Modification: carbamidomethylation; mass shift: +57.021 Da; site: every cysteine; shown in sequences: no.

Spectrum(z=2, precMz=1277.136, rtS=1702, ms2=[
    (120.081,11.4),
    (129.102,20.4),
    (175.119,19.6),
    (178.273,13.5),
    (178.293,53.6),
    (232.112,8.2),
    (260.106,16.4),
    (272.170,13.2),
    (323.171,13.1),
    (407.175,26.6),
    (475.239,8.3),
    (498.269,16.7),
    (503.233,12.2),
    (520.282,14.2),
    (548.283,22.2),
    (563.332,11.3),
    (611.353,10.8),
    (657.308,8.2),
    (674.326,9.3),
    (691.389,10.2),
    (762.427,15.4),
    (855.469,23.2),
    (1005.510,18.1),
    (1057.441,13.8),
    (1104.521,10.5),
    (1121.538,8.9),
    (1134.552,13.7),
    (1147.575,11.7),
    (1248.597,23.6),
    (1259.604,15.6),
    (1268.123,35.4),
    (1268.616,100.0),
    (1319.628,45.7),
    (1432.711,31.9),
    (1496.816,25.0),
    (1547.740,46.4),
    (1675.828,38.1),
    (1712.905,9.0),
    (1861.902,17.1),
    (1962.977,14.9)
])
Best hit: QMFLATWKDIANENEAQFQIR
Estimated confidence: very high, 99%
Molecular formula: C114H173N31O34S; Matched intensity: 66%; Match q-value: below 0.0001; Protein match: AP-1 complex subunit beta-1 (Ap1b1, O35643); Protein positions: 841-861; Measured neutral mass: 2552.257 Da
Assignments: F immonium 120.081 | y1 175.119 | a2 232.112 | b2 260.106 | b3 407.175 | b4-NH3 503.233 | y4 563.332 | b6-H2O 674.326 | y5 691.389 | y6 762.427 | y8 1005.510 | b9-NH3 1104.521 | b9 1121.538 | y9 1134.552 | y19++ 1147.575 | y10 1248.597 | parent-H2O++ 1268.123 | parent-NH3++ 1268.616 | y11 1319.628 | y12 1432.711 | y13 1547.740 | y14 1675.828 | y15 1861.902 | y16 1962.977

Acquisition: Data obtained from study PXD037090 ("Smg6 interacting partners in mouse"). Origin (species): Mus musculus. Sample conditions: material: chromatoid body from testis; genotype: Smg6 germ-cell conditional knockout (Ngn3-Cre); extract: DDX4 immunoprecipitation (chromatoid body isolation). Peptides were generated by digestion with trypsin. The instrument was LTQ Orbitrap Elite, and the fragmentation method was HCD.